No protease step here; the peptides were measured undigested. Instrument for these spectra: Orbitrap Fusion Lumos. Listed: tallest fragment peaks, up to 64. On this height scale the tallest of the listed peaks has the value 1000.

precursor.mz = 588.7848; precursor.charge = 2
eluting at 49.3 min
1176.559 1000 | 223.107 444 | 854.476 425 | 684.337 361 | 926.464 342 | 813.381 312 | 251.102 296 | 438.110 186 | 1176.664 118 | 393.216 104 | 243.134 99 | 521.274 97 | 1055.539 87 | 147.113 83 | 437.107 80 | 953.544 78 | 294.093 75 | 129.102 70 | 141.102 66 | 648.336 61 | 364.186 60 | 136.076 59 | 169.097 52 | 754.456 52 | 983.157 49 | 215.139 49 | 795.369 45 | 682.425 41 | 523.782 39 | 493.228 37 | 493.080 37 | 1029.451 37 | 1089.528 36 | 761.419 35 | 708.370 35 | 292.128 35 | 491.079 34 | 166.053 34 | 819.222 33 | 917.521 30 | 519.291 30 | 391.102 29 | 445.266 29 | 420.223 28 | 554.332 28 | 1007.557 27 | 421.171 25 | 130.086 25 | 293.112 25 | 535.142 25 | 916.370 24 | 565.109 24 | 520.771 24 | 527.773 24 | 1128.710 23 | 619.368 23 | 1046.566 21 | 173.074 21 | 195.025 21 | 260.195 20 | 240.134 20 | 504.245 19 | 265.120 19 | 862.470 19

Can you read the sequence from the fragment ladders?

Given a precursor m/z of 588.7848 and a charge of 2+, the neutral mass equals 1175.555 Da.

y ladder (C-terminus first), start = water + proton (19.018):
y1 166.053: +147.035 = M(+15.99)
y2 265.120: +99.067 = V
y3 393.216: +128.096 = K
y4 521.274: +128.058 = Q
y5 684.337: +163.063 = Y
y6 813.381: +129.044 = E
y7 926.464: +113.083 = L/I
y8 1089.528: +163.064 = Y
Last y ion to whole peptide (MH+): 87.03 = S

The b-ion series, read from the N-terminus, with a start of 1.007 (one proton):
b2 251.102: +250.095 = possibly S + Y (order not shown)
b3 364.186: +113.084 = L/I
b4 493.228: +129.042 = E

Assigned peptide SYLEYQKVM(+15.99), theoretical mass 1175.553 Da. Telling L from I takes more than these masses.

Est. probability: 0.99
Marked peaks:
m/z 166.05: y1+
m/z 265.12: y2+
m/z 393.22: y3+
m/z 521.27: y4+
m/z 684.34: y5+
m/z 813.38: y6+
m/z 926.46: y7+
m/z 1089.53: y8+
m/z 251.10: b2+
m/z 364.19: b3+
m/z 493.23: b4+
m/z 504.25: y4-NH3+
m/z 795.37: y6-H2O+
m/z 862.47: y7-CH4SO+
m/z 223.11: a2+
m/z 1176.56: parent+
m/z 420.22: int(YQK)
m/z 421.17: int(EYQ)
m/z 519.29: int(YQKV)
m/z 136.08: Imm-Y